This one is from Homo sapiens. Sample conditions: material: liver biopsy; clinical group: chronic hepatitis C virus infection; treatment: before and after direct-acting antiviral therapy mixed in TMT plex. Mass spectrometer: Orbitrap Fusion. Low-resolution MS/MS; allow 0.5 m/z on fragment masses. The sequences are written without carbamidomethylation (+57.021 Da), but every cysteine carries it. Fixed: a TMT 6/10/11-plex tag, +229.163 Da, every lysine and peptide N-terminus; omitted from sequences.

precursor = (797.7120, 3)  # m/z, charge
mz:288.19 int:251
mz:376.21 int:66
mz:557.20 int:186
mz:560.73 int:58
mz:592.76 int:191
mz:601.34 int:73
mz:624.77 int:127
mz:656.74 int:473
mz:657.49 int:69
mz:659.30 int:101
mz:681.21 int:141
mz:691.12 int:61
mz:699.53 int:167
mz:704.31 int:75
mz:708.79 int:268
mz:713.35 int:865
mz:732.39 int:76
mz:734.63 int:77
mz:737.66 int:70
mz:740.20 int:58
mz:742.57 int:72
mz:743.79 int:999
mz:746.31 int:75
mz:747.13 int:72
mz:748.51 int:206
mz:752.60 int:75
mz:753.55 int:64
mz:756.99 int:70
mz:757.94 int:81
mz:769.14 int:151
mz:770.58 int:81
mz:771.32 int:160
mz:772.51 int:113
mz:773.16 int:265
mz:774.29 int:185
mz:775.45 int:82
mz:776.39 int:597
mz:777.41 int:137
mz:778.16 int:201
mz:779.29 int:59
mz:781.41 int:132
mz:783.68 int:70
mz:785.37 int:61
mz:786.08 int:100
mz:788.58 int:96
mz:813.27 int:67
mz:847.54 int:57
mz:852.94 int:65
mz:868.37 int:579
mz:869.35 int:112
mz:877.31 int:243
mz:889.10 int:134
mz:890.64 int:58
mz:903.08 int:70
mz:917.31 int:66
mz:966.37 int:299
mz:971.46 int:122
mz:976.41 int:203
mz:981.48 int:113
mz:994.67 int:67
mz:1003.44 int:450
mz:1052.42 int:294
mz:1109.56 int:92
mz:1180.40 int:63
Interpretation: M[Oxidation]EGGGAEVHAQLPS[Phospho]LEGDLR
ID confidence: 0.99
Calculated monoisotopic mass: 2390.1140 Da
Error: +0.1 ppm
Matched intensity: 48%
Backbone bonds with an ion: 8 of 19
From protein: Neuroblast differentiation-associated protein AHNAK (AHNAK, Q09666)
Protein positions: 5248-5267
Protein's organism: Homo sapiens
Neutral mass: 2390.114 Da
Annotation: 713.35: b12++; 868.37: y8-H3PO4+; 656.74: b11++; 1003.44: b18-H3PO4++; 966.37: y8+; 1052.42: b18++; 708.79: y12++ or y13-H3PO4++; 288.19: y2+; 877.31: b7+; 976.41: b8+; 592.76: b10++; 557.20: b9++; 699.53: y12-H2O++; 771.32: y7-H3PO4+; 981.48: y9-H3PO4+; 869.35: y7+; 659.30: b5-H2O+ or y12-H3PO4++; 757.94: y13++; 704.31: b12-H2O++; 917.31: b16-H3PO4++; 852.94: b15-H3PO4++